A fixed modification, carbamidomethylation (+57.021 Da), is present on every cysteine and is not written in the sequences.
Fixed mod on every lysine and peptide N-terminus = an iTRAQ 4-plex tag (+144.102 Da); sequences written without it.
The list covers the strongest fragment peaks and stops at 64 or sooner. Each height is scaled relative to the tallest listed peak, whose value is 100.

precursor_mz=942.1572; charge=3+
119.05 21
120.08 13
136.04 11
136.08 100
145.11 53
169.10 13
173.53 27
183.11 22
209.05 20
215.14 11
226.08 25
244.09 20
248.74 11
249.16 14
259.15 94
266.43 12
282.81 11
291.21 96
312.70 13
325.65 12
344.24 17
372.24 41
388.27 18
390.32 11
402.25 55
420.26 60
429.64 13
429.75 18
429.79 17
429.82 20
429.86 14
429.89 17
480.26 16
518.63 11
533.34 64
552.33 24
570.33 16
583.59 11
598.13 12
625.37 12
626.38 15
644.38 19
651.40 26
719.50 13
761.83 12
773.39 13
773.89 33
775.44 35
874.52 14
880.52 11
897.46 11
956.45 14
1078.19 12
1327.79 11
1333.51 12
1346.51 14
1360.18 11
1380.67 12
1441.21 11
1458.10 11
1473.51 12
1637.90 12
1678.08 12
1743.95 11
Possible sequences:
1. NIPTVNENLENYYLEVNQLEK - 90%
Elemental formula: C120[13C]6H198N30[15N]2O41
Precursor mass error: -1.3 ppm
From protein: Lumican (LUM, P51884)
Organism: Homo sapiens
Precursor neutral mass: 2823.450 Da
Order taken from the database: P3-T4, V5-E15, N17-Q18
Assignments:
ion	m/z
Imm-Y	136.08
tag ion	145.11
int. NE-H2O	226.08
int. NE	244.09
b1	259.15
y1	291.21
a2	344.24
b2	372.24
y2-H2O	402.25
y2	420.26
y3	533.34
b4-H2O	552.33
b4	570.33
y4-NH3	644.38
b5-H2O	651.40
y5	775.44
y6	874.52

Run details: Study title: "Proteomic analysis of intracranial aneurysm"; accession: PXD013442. Taxonomy: Homo sapiens. Sample details: material: brain vessel tissue; groups in itraq mix: control and three intracranial aneurysm subgroups (pooled). Cleavage enzyme: trypsin. The measurements used LTQ Orbitrap as the mass spectrometer and HCD for fragmentation.